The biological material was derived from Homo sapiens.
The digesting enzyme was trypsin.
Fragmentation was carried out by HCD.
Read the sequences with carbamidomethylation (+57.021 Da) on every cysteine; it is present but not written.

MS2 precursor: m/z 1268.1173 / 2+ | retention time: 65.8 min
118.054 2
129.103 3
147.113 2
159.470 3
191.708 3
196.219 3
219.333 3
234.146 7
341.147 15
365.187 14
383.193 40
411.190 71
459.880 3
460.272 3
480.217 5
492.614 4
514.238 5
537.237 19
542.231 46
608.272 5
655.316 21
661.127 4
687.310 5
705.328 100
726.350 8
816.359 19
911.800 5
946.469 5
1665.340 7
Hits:
1) [Gln->pyro-Glu]-QEGLMIASSLLNEGYLQPAGDMSK	secure
Modifications: cyclisation to pyroglutamate on the N-terminus
Chemical formula: C109H175N27O38S2
Intensity explained: 90%
Bond coverage: 12 of 23
Order taken from the database: Q1-L4, S8-Y15, L16-Q17
What each peak is:
118.054 2 n/a
129.103 3 y1-H2O
147.113 2 y1
159.470 3 n/a
191.708 3 n/a
196.219 3 n/a
219.333 3 n/a
234.146 7 y2
341.147 15 internal PAGD
365.187 14 y3
383.193 40 a4
411.190 71 b4
459.880 3 n/a
460.272 3 n/a
480.217 5 y4
492.614 4 n/a
514.238 5 a5
537.237 19 y5
542.231 46 b5
608.272 5 y6
655.316 21 b6
661.127 4 n/a
687.310 5 n/a
705.328 100 y7
726.350 8 b7
816.359 19 y8-NH3
911.800 5 n/a
946.469 5 y9
1665.340 7 n/a